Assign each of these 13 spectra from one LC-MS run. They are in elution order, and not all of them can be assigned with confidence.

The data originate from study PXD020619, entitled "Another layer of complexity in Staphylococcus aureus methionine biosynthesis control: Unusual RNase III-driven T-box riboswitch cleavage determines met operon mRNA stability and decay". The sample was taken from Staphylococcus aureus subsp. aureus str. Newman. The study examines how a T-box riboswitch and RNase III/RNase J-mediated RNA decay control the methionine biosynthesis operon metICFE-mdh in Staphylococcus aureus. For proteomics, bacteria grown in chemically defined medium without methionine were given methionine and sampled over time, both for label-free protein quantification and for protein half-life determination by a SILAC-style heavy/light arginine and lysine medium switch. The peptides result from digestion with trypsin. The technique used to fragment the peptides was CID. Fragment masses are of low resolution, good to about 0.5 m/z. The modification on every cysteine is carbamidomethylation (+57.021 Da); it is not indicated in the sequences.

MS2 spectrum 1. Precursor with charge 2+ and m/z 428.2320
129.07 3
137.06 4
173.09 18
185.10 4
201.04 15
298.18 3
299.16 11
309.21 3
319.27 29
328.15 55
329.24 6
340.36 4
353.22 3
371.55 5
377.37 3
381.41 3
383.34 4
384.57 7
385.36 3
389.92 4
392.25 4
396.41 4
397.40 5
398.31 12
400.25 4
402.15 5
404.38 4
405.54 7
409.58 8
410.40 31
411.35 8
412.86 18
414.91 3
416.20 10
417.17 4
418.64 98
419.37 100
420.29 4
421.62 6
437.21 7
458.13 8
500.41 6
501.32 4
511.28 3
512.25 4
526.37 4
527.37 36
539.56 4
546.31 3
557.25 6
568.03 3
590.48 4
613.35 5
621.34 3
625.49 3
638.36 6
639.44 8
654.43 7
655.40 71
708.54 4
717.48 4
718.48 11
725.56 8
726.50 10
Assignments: a2 at 173.09, y1 at 185.10, b2 at 201.04, y2 at 299.16, y5-H2O 2+ at 319.27, y5 2+ at 328.15, y3 at 398.31, precursor-H2O 2+ at 419.37, b4 at 458.13, y4 at 527.37, b5 at 557.25, y5-NH3 at 638.36, b6-NH3 at 654.43, y5 at 655.40
Leading candidate: SLQEVNR[Label:13C(6)15N(4)]
Certainty: 0.50
Alternative assignments: SIQEVNR[Label:13C(6)15N(4)], probability 0.50
The I/L forms fit the peaks equally well.

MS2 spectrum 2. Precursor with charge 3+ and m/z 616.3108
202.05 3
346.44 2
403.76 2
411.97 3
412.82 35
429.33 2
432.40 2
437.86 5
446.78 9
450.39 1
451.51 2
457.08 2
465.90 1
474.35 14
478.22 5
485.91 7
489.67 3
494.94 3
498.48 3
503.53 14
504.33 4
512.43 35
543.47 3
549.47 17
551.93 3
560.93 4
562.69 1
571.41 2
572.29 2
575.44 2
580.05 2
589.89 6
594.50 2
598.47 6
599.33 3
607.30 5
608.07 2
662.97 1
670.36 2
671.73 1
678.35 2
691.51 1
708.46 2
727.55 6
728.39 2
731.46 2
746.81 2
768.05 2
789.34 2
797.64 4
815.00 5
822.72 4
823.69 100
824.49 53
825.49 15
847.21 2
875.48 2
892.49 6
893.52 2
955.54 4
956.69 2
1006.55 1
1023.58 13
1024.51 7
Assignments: b2 at 202.05, y8 2+ at 412.82, b9-H2O 2+ at 437.86, b9 2+ at 446.78, y9 2+ at 478.22, b10-H2O 2+ at 503.53, b10 2+ at 512.43, y16 3+ at 549.47, b11-H2O 2+ at 551.93, b11 2+ at 560.93, y6 at 670.36, y7 at 727.55, y7 13C at 728.39, y14 2+ at 731.46, b16 2+ at 797.64, y16 2+ at 823.69, y8 at 824.49, y8 13C at 825.49, b9-NH3 at 875.48, b9 at 892.49, b9 13C at 893.52, y9 at 955.54, y9 13C at 956.69, b10 at 1023.58, b10 13C at 1024.51
Leading candidate: SNPSHIGAQMPGSVTEVK[Label:13C(6)15N(2)]
Certainty: 0.99
Formula: C71[13C]6H127N21[15N]2O27S
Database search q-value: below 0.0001
Protein match: Pyruvate carboxylase (pycA, A0A0H3JRU9)
Residues whose order the peaks leave open: S1-N2, P3-S4, H5-Q9, S13-E16, V17-K18

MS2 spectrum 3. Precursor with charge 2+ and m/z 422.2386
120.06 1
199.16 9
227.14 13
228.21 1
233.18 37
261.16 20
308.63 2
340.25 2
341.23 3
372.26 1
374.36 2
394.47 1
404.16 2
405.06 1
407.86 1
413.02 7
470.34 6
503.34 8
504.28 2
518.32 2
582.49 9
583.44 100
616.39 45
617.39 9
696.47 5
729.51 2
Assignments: a2 at 233.18, b2 at 261.16, y3 at 341.23, y4 at 470.34, b4 at 503.34, b4 13C at 504.28, y5 at 583.44, y6 at 696.47
Leading candidate: FILEGEK[Label:13C(6)15N(2)]
Certainty: 0.98
Formula: C33[13C]6H62N6[15N]2O12
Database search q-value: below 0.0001
Protein match: Proline--tRNA ligase (proS, A6QGG3)
Residues whose order the peaks leave open: G5-K7

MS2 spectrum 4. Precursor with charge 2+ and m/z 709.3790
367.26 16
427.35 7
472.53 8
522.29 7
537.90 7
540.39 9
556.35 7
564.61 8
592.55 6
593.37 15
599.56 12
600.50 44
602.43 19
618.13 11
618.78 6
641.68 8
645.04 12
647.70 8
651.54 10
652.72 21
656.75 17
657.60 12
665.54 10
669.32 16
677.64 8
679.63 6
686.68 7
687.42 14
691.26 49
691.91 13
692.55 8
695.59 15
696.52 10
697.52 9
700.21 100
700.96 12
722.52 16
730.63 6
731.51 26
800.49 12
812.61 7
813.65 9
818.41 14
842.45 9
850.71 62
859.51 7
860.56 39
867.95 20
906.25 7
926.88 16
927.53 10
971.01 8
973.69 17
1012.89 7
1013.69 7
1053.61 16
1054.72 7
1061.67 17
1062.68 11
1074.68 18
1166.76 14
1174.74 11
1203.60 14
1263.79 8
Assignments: y3 at 367.26, b4-H2O at 427.35, y9 2+ at 537.90, b5-H2O at 540.39, y5 at 600.50, y10 2+ at 602.43, b6 at 687.42, precursor-H2O 2+ at 700.21, y6 at 731.51, b7-H2O at 800.49, b7 at 818.41, y7 at 860.56, y8 at 973.69, y9 at 1074.68, y10 at 1203.60, b11 at 1263.79
Leading candidate: LTETLEMPK[Label:13C(6)15N(2)]PDK[Label:13C(6)15N(2)]
Certainty: 0.99
Formula: C49[13C]12H104N10[15N]4O21S
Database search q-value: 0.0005
Protein match: FeS assembly protein SufD (sufD, A0A0H3KFA1)
Residues whose order the peaks leave open: L1-T2, P8-K9, P10-D11

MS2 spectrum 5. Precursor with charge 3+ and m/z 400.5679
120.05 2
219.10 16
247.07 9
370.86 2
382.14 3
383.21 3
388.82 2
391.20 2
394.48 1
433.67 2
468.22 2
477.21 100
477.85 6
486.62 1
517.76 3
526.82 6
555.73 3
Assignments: a2 at 219.10, b2 at 247.07, y7 2+ at 433.67, y8 2+ at 477.21, y9-H2O 2+ at 517.76, y9 2+ at 526.82
Leading candidate: FVSGLEFVK[Label:13C(6)15N(2)]R[Label:13C(6)15N(4)]
Certainty: 0.85
Formula: C44[13C]12H88N8[15N]6O14
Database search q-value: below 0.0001
Protein match: DUF4393 domain-containing protein (NWMN_0274, A0A0H3KFS4)
Residues whose order the peaks leave open: G4-R10

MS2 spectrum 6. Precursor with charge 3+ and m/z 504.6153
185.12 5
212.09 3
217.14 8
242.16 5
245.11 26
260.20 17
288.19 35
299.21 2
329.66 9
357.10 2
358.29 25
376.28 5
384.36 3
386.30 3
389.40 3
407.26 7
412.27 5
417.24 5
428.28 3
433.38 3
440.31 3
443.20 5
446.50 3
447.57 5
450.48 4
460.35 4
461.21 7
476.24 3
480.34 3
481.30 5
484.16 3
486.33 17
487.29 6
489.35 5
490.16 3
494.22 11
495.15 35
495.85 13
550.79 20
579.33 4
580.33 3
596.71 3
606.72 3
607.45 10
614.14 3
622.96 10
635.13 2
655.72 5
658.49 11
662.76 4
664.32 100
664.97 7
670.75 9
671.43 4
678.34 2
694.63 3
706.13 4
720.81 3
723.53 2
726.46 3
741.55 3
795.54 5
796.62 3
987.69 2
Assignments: b2 at 185.12, b3 at 299.21, y6 2+ at 329.66, y7 2+ at 386.30, b4 at 412.27, y9 2+ at 494.22, y10 2+ at 550.79, y11 2+ at 607.45, y6 at 658.49, y12 2+ at 664.32, b13-H2O 2+ or b13-NH3 2+ at 670.75, b7 at 741.55
Leading candidate: ALNLISELPDGHPK[Label:13C(6)15N(2)]
Certainty: 0.99
Formula: C61[13C]6H110N16[15N]2O21
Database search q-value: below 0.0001
Protein match: Heptaprenyl diphosphate synthase component II (hepT, A0A0H3K8L1)
Residues whose order the peaks leave open: A1-L2, S6-E7, P9-K14

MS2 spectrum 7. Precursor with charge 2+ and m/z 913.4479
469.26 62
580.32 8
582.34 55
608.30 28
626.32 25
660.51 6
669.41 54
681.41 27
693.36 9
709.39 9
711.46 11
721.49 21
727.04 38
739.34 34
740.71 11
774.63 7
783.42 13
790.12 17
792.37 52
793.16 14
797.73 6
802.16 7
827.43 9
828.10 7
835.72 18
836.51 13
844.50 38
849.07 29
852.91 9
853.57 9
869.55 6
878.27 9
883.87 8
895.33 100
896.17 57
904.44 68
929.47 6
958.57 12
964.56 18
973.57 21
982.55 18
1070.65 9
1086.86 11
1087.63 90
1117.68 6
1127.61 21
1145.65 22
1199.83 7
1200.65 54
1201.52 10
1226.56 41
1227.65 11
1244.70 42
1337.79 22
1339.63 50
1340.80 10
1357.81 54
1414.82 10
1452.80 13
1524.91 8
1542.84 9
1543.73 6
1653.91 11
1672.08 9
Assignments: y4 at 469.26, y5 at 582.34, b5-H2O at 608.30, b5 at 626.32, y11-H2O 2+ at 660.51, y11 2+ at 669.41, y6 at 681.41, a6 at 711.46, b6-H2O at 721.49, y12 2+ at 727.04, b6 at 739.34, y13-H2O 2+ at 783.42, y13 2+ at 792.37, y7-NH3 or b14-H2O 2+ at 827.43, y7 at 844.50, y14 2+ at 849.07, b7 at 853.57, precursor-H2O 2+ at 904.44, b8-H2O at 964.56, y8 at 973.57, b8 at 982.55, y9-NH3 at 1070.65, y9 at 1087.63, a9 at 1117.68, b9-H2O at 1127.61, b9 at 1145.65, y10 at 1200.65, y10 13C at 1201.52, b10-H2O at 1226.56, b10-H2O 13C at 1227.65, b10 at 1244.70, y11 at 1337.79, b11-H2O at 1339.63, b11-H2O 13C at 1340.80, b11 at 1357.81, b12 at 1414.82, y12 at 1452.80, b13 at 1542.84, b13 13C at 1543.73
Leading candidate: EIMDHLNEYVIGQEK[Label:13C(6)15N(2)]
Certainty: 0.99
Formula: C73[13C]6H124N18[15N]2O27S
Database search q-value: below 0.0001
Protein match: ATP-dependent Clp protease ATP-binding subunit ClpX (clpX, A6QHK8)
Residues whose order the peaks leave open: E14-K15

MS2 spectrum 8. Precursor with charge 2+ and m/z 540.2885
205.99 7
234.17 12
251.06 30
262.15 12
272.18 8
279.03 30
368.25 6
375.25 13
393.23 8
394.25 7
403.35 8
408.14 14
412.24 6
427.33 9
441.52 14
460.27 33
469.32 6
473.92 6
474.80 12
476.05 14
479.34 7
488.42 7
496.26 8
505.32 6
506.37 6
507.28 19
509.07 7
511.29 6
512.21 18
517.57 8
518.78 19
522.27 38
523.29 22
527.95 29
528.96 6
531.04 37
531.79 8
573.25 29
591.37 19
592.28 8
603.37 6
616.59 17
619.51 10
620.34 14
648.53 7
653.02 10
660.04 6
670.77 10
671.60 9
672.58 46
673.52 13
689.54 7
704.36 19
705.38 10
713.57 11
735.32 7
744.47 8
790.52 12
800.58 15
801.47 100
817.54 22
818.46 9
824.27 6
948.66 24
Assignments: a2 at 251.06, b2 at 279.03, y3 at 403.35, b3 at 408.14, y4 at 460.27, y8 2+ at 474.80, b4 at 507.28, precursor-H2O 2+ at 531.04, y5 at 573.25, b5 at 620.34, y6 at 672.58, y6 13C at 673.52, y7 at 801.47, b7 at 824.27, y8 at 948.66
Leading candidate: MFEVLGFTK[Label:13C(6)15N(2)]
Certainty: 0.99
Formula: C45[13C]6H78N8[15N]2O13S
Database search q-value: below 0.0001
Protein match: Aspartate--tRNA ligase (aspS, A6QHH2)
Residues whose order the peaks leave open: T8-K9

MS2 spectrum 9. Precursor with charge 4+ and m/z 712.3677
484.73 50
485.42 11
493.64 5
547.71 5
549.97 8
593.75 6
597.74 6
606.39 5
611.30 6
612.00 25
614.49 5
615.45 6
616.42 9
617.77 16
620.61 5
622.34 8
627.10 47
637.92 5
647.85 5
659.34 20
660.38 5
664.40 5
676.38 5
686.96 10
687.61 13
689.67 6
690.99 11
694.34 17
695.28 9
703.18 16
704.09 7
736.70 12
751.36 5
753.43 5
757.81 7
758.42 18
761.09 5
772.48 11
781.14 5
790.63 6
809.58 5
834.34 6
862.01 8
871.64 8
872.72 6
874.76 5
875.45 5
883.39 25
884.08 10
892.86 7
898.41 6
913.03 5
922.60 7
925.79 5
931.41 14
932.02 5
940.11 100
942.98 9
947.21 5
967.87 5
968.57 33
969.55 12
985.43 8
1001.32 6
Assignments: y8 2+ at 484.73, b17 3+ at 627.10, y17 3+ or b18 3+ at 659.34, y6 at 758.42, y7 at 871.64, b16 2+ at 883.39, b17 2+ at 940.11, y8 at 968.57, y8 13C at 969.55, b9 at 985.43
Leading candidate: AHGNETYVLLNNTSHNIPLGWFNVK[Label:13C(6)15N(2)]
Certainty: 0.99
Formula: C123[13C]6H192N34[15N]2O37
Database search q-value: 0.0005
Residues whose order the peaks leave open: A1-L9, L10-N16, G20-K25

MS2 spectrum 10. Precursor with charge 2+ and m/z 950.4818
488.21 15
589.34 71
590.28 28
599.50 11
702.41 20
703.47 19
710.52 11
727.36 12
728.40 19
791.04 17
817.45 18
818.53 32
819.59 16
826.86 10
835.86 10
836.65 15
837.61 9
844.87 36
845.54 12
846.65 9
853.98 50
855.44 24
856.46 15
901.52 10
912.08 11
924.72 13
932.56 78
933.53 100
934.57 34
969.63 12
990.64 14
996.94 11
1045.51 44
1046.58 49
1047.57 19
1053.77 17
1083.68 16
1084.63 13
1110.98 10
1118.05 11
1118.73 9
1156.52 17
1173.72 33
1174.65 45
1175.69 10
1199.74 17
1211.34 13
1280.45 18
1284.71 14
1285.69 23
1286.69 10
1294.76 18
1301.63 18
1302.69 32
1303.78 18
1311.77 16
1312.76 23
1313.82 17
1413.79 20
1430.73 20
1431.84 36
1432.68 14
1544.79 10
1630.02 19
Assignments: y4 at 488.21, y5 at 589.34, y5 13C at 590.28, b6 at 599.50, y6 at 702.41, b7-NH3 at 710.52, b7 at 727.36, y7 at 817.45, y15 2+ at 844.87, b8 at 855.44, b8 13C at 856.46, y8 at 932.56, y9 at 1045.51, b10 at 1083.68, b10 13C at 1084.63, y10 at 1173.72, b12-NH3 at 1294.76, y11 at 1301.63, b12 at 1311.77, y12 at 1430.73
Leading candidate: VLGSLEQQIDDITTDSR[Label:13C(6)15N(4)]
Certainty: 0.99
Formula: C72[13C]6H132N18[15N]4O32
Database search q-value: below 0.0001
Protein match: UDP-N-acetylmuramoyl-L-alanyl-D-glutamate--L-lysine ligase (murE, P65479)
Residues whose order the peaks leave open: V1-L2, G3-L5, T14-R17

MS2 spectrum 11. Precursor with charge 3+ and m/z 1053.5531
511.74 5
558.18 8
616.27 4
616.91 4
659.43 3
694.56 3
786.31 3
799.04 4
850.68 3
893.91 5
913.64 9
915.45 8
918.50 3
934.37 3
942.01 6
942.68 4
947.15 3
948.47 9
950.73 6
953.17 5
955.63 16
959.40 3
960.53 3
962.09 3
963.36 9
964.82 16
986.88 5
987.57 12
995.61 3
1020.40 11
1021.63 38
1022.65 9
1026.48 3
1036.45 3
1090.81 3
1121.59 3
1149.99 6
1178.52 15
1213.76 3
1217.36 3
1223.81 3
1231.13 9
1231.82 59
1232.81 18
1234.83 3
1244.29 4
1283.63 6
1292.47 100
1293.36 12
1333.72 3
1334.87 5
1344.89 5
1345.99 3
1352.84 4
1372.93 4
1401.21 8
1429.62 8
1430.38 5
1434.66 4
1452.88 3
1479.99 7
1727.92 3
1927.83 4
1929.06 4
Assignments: b6-H2O at 558.18, y16 2+ at 913.64, y24 3+ at 915.45, b18-H2O 2+ at 955.63, y17 2+ at 963.36, b18 2+ at 964.82, y9 at 1021.63, y9 13C at 1022.65, b11 at 1121.59, y20 2+ at 1149.99, y21 2+ at 1178.52, y11-H2O at 1213.76, y11 at 1231.82, y11 13C at 1232.81, y23 2+ at 1292.47, b13 at 1333.72, y12 at 1344.89, y12 13C at 1345.99, b14 at 1434.66, y27 2+ at 1479.99, b18 at 1927.83
Leading candidate: SLTGGCPMGPYIVTK[Label:13C(6)15N(2)]DELPLPENVNIVTK[Label:13C(6)15N(2)]
Certainty: 0.99
Formula: C127[13C]12H228N30[15N]4O44S2
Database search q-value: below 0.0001
Protein match: Uncharacterized protein SAV0968 (SAV0968, Q99VC2)
Residues whose order the peaks leave open: S1-L2, T3-G5, P7-M8, P10-Y11, K15-E17, P19-L20, P21-K29

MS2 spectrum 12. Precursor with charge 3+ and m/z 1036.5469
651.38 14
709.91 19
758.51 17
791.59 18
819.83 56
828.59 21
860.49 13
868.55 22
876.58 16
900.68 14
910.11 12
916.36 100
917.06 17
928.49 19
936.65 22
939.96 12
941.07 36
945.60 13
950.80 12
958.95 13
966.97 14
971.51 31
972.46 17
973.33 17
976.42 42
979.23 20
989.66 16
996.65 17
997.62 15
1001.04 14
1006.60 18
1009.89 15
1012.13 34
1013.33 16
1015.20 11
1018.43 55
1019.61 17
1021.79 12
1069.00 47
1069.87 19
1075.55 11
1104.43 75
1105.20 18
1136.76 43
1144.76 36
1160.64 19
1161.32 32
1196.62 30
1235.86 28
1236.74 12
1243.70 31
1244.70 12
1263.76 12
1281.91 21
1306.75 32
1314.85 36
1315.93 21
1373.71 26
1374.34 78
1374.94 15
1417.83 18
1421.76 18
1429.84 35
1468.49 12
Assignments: y14 2+ at 791.59, y15 2+ at 819.83, y16 2+ at 876.58, y17 2+ at 941.07, b10 at 971.51, b10 13C at 972.46, y18 2+ at 976.42, y9-H2O at 1006.60, y19 2+ at 1012.13, y20 2+ at 1069.00, y21 2+ at 1104.43, y22 2+ at 1161.32, y23 2+ at 1196.62, y26 2+ at 1374.34, y27 2+ at 1417.83, y28 2+ at 1468.49
Leading candidate: TATSPEEALANAAEIGYPVVVR[Label:13C(6)15N(4)]PSYVLGGR[Label:13C(6)15N(4)]
Certainty: 0.90
Formula: C125[13C]12H219N29[15N]8O44
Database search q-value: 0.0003
Protein match: Carbamoyl phosphate synthase large chain (carB, A6QGA4)
Residues whose order the peaks leave open: T1-A2, P5-E7, Y17-R30

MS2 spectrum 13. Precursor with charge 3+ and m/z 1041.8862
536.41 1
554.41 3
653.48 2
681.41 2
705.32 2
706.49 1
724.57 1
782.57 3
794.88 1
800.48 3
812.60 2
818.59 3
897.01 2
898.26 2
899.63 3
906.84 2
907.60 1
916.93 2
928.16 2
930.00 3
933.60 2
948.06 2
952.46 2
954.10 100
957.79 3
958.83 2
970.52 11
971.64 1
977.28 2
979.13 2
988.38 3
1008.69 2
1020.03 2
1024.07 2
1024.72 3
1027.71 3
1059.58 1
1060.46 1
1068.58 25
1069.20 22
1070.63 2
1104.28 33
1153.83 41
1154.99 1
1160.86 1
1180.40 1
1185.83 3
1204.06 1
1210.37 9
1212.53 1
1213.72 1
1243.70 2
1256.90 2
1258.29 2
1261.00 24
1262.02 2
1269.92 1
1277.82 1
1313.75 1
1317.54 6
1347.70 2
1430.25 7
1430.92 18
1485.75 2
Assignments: b7-H2O at 800.48, b7 at 818.59, y17 2+ at 898.26, b8-H2O at 899.63, y18 2+ at 933.60, y28 3+ at 954.10, y9 at 957.79, y9 13C at 958.83, y21 2+ at 1068.58, y22 2+ at 1104.28, y23 2+ at 1153.83, y11 at 1185.83, y24 2+ at 1210.37, y25 2+ at 1261.00, y26 2+ at 1317.54, b14 at 1430.92
Leading candidate: TYPEITLVAGNVATAEATK[Label:13C(6)15N(2)]DLFEAGADIVK[Label:13C(6)15N(2)]
Certainty: 0.99
Formula: C127[13C]12H223N29[15N]4O47
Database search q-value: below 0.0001
Protein match: Inosine-5'-monophosphate dehydrogenase (guaB, P65169)
Residues whose order the peaks leave open: T1-Y2, P3-E4, G10-V12, A15-K19, D20-L21, F22-K30